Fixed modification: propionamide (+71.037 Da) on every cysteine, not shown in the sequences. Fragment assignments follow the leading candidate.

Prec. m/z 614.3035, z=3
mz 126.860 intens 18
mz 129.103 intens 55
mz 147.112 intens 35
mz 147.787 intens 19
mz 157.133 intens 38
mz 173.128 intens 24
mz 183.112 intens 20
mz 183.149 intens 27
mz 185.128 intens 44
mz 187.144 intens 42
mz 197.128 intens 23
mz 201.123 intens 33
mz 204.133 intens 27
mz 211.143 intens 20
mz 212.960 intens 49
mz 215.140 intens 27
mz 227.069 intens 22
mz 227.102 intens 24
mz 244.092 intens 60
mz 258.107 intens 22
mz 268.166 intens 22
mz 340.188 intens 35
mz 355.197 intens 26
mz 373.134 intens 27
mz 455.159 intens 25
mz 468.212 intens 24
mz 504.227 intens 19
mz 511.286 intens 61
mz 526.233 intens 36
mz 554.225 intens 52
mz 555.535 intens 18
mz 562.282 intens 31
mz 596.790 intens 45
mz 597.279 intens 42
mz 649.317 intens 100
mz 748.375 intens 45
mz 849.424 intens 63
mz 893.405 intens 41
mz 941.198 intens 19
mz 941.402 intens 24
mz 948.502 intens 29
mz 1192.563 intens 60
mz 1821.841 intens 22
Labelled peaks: y6 = 649.317, y8 = 849.424, y1-H2O = 129.103, b5 = 554.225, y7 = 748.375, b8 = 893.405, a5 = 526.233, y1 = 147.112, int. PIE = 340.188, y5 = 562.282, y9 = 948.502, y2 = 204.133, b4 = 455.159
Potential peptides:
- SGM(ox)YVPIEVTVSTQEGK (99%)
Formula: C79H129N19O29S | Calculated mass: 1839.8924 Da | Backbone bonds with an ion: 9 of 16 | Source protein: Gamma-glutamylcyclotransferase (GGCT, Q32LE4) | Location: 102-118 | Organism: Bos taurus | Observed mass: 1839.889 Da

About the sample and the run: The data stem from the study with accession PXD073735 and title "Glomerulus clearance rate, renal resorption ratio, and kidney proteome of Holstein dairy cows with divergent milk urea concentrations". The sample material stems from Bos taurus. Conditions of this sample: strain: German Holstein; material: kidney cortex and medulla; medium: total mixed ration, 15% crude protein. enzyme=trypsin. The instrument was Q Exactive HF.